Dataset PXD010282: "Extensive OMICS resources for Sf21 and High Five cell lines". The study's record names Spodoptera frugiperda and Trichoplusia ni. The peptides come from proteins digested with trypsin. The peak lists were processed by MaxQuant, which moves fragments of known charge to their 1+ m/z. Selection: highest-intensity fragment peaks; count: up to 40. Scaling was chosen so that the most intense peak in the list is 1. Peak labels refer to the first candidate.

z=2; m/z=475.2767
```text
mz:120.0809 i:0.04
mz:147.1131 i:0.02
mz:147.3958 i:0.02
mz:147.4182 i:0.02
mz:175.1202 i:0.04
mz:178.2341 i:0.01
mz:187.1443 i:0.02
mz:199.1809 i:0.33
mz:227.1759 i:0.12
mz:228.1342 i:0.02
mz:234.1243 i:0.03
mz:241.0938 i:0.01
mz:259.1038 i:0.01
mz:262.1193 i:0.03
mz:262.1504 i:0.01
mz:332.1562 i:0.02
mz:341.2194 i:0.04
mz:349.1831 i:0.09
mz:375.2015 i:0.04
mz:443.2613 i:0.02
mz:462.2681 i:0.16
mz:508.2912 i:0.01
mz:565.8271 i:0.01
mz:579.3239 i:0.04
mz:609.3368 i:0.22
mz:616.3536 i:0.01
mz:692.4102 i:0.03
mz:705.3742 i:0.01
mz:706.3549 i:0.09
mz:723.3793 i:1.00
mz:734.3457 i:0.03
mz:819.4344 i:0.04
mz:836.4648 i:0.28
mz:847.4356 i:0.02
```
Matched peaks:
immonium F	120.0809
y1	175.1202
a2	199.1809
b2	227.1759
int(LN)	228.1342
int(NF-CO)	234.1243
int(NF)	262.1193
y2	262.1504
y3-NH3	332.1562
b3	341.2194
y3	349.1831
int(LNF)	375.2015
y4	462.2681
y5	609.3368
y6-H2O	705.3742
y6-NH3	706.3549
y6	723.3793
y7-NH3	819.4344
y7	836.4648
Sequences that fit: {"ILNFLSSR": "high"}
PTMs: none; Calculated mass: 948.5393 Da; Error: -0.4 ppm; Share of listed intensity explained: 90%; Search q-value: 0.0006; Precursor neutral mass: 948.539 Da